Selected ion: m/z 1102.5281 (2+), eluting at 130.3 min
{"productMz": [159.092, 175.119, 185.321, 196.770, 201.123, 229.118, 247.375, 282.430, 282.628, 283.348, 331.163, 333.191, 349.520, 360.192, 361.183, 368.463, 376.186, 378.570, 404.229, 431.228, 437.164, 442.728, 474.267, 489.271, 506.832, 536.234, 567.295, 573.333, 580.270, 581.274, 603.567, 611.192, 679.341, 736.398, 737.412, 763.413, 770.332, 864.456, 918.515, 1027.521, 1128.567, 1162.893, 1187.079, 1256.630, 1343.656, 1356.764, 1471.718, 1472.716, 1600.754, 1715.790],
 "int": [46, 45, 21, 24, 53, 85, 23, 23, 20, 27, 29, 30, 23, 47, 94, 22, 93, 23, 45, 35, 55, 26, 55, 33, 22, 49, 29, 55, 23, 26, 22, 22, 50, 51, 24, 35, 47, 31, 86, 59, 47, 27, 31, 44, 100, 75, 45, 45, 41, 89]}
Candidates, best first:
1. DIFIDEQSQTYQYVLGER: 99%
Molecular formula: C98H146N24O34
Precursor error: -0.8 ppm
Backbone bonds with an ion: 15 of 17
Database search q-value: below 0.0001
Protein's organism: Dicentrarchus labrax
Neutral mass: 2203.042 Da
Fragment matches: 175.119 is y1, 201.123 is a2, 229.118 is b2, 361.183 is y3, 376.186 is b3, 474.267 is y4, 489.271 is b4, 573.333 is y5, 736.398 is y6, 864.456 is y7, 1027.521 is y8, 1128.567 is y9, 1256.630 is y10, 1343.656 is y11, 1471.718 is y12, 1472.716 is y12 iso1, 1600.754 is y13, 1715.790 is y14

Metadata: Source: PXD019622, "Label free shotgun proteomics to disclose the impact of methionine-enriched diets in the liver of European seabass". The sample was obtained from Dicentrarchus labrax. European seabass juveniles were fed plant-based diets with four dietary methionine levels (0.77%, 1%, 1.36% and 1.66% w/w; 1% is the reference diet) for 85 days in triplicate tanks. Liver proteomes of three fish per tank (nine per diet) were compared by label-free shotgun proteomics to assess the hepatic response to methionine supplementation. The sample: material: liver; time: 85 days of feeding. Digestion enzyme: trypsin. The spectra were recorded on Q Exactive.